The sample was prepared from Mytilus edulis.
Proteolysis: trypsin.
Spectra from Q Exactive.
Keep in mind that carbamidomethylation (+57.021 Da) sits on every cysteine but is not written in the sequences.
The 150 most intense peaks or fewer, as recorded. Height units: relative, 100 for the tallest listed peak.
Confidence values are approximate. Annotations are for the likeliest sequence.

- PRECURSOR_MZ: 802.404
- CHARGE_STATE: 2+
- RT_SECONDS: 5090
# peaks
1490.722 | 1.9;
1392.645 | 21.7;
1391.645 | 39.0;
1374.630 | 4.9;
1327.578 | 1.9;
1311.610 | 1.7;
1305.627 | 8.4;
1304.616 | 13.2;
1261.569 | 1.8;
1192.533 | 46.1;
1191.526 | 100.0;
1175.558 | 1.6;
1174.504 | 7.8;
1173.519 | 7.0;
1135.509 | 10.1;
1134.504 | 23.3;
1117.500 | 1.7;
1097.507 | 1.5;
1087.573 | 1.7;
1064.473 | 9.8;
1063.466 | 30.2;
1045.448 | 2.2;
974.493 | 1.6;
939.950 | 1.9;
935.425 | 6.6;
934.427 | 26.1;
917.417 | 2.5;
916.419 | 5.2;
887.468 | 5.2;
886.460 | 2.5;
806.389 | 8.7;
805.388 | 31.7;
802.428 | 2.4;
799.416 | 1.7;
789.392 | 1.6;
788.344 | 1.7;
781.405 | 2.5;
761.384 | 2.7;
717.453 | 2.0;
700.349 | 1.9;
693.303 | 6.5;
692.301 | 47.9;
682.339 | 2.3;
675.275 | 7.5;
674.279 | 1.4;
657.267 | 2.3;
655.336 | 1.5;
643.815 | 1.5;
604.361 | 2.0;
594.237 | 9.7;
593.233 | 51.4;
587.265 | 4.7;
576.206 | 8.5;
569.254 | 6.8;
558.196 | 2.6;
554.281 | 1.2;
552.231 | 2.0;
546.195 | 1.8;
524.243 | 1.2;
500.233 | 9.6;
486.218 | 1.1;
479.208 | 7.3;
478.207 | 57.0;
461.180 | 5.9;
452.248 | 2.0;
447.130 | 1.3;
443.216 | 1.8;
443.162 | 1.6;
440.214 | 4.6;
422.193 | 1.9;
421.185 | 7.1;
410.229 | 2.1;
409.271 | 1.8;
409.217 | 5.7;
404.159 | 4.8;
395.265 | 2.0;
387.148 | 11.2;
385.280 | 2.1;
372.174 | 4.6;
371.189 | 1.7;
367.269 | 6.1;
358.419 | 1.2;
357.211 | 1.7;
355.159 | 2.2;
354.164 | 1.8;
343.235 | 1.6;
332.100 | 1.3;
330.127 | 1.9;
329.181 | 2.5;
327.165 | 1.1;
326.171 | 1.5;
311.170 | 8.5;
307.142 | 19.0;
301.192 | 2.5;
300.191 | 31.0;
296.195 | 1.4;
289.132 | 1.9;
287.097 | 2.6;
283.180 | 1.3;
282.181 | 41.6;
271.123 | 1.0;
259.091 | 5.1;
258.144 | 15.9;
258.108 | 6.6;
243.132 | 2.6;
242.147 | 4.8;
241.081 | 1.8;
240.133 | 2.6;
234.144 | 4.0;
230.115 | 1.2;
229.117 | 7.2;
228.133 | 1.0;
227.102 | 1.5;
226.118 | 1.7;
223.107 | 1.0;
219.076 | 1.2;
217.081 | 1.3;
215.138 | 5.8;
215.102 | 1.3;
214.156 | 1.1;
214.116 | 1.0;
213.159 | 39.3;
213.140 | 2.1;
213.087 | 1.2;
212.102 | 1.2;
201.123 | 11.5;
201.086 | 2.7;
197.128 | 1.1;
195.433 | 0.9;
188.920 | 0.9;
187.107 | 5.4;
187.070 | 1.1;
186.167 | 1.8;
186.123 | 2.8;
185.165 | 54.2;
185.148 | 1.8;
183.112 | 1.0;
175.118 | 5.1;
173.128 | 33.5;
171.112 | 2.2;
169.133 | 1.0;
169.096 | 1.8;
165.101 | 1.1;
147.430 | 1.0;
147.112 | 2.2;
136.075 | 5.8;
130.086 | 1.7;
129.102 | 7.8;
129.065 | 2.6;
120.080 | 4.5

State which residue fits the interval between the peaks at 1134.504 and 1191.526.
Taking the difference yields 57.022, in agreement with glycine (G), residue mass 57.021.

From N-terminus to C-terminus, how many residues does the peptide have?
The peptide has 15 residues.

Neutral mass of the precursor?
Mass (neutral) 1602.793 Da, computed as (m/z − 1.00728) × 2.

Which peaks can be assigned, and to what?
147.112: y1 | 307.142: y2 | 421.185: y3 | 478.207: y4 | 593.233: y5 | 692.301: y6 | 805.388: y7 | 934.427: y8 | 1063.466: y9 | 1134.504: y10 | 1191.526: y11 | 1304.616: y12 | 1391.645: y13 | 1490.722: y14 | 213.159: b2 | 300.191: b3 | 799.416: b8 | 129.102: y1-H2O | 130.086: y1-NH3 | 289.132: y2-H2O | 404.159: y3-NH3 | 461.180: y4-NH3 | 576.206: y5-NH3 | 675.275: y6-NH3 | 916.419: y8-H2O | 1173.519: y11-H2O | 1174.504: y11-NH3 | 587.265: y11-H2O++ | 282.181: b3-H2O | 395.265: b4-H2O | 781.405: b8-H2O | 185.165: a2 | 129.065: int(GA) | 169.096: int(VS-H2O) | 171.112: int(IG) | 173.128: int(SI-CO) | 183.112: int(SI-H2O) | 187.107: int(VS) | 201.086: int(AE) | 201.123: int(SI) | 215.102: int(VD) | 215.138: int(EI-CO) | 240.133: int(SIG-H2O) | 241.081: int(EE-H2O) | 242.147: int(IGA) | 243.132: int(EI) | 258.108: int(GAE) | 258.144: int(SIG) | 259.091: int(EE) | 287.097: int(DGN) | 329.181: int(SIGA) | 330.127: int(AEE) | 332.100: int(GNC) | 354.164: int(EEI-H2O) | 357.211: int(VSIG) | 371.189: int(IGAE) | 372.174: int(EEI) | 387.148: int(GAEE) | 443.216: int(AEEI) | 447.130: int(DGNC) | 186.167: a2 M+1 | 301.192: b3 M+1 | 479.208: y4 M+1 | 594.237: y5 M+1 | 693.303: y6 M+1 | 806.389: y7 M+1 | 917.417: y8-H2O M+1 | 935.425: y8 M+1 | 1064.473: y9 M+1 | 1135.509: y10 M+1 | 1192.533: y11 M+1 | 1305.627: y12 M+1 | 1392.645: y13 M+1

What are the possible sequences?
LVSIGAEEIVDGNCK 0.99

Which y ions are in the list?
y1, y2, y3, y4, y5, y6, y7, y8, y9, y10, y11, y12, y13 and y14.

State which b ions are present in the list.
b2, b3 and b8.

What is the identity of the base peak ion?
m/z 1191.526 represents y11, namely the last 11 residues (GAEEIVDGNCK), charge 1+.

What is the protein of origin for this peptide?
F-actin cross-linking protein (MEDL_7186, A0A8S3Q5J1), residues 104 to 118.